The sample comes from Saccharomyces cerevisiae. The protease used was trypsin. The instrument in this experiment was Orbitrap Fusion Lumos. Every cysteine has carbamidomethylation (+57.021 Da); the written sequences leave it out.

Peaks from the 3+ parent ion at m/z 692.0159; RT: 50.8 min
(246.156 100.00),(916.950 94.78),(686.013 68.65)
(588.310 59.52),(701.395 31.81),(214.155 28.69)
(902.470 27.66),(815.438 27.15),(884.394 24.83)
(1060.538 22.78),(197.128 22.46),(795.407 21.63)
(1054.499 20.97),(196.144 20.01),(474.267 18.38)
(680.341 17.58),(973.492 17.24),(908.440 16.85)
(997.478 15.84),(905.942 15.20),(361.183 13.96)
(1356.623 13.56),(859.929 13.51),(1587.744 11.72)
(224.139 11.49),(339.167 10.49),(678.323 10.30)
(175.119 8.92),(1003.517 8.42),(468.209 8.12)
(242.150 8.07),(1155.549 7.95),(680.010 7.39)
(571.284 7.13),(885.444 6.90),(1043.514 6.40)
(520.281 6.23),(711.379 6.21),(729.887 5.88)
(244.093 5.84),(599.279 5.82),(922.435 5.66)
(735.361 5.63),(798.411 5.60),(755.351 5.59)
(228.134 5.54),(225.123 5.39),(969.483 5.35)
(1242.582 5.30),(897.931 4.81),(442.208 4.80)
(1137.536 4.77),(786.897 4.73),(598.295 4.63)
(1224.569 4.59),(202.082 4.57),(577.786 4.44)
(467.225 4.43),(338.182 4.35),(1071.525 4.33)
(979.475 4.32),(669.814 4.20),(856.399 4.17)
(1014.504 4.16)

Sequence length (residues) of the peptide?
A total of 18 residues.

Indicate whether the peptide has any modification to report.
No.

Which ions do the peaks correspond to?
y2 246.156, y16^2 916.950, p-H2O^3 686.013, y5 588.310, y6 701.395, a2 214.155, y8 902.470, y7 815.438, b7-NH3 884.394, y10 1060.538, y14^2 795.407, b9-NH3 1054.499, y4 474.267, y17^2 973.492, y16-NH3^2 908.440, b8-NH3 997.478, b16-H2O^2 905.942, y3 361.183, b12-NH3 1356.623, y15^2 859.929, b2-H2O 224.139, b3-NH3 339.167, b12-H2O^2 678.323, y1 175.119, y9 1003.517, b4-NH3 468.209, b2 242.150, b10-NH3 1155.549, y5-NH3 571.284, y8-NH3 885.444, y10-NH3 1043.514, y13^2 729.887, internal-NE 244.093, b13-NH3^2 735.361, y7-NH3 798.411, b6-NH3 755.351, internal-LN 228.134, b2-NH3 225.123, b11-NH3 1242.582, b7-H2O^2 442.208, y14-NH3^2 786.897, internal-SN 202.082, b10-H2O^2 577.786, b4-H2O 467.225, b3-H2O 338.182, b9 1071.525, b8 1014.504

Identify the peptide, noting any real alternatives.
QLNEMRELGTSNLNLDAR 0.99

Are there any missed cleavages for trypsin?
1 altogether: after R6.

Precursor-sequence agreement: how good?
Since the calculated m/z is 692.0164, the error works out to -0.7 ppm.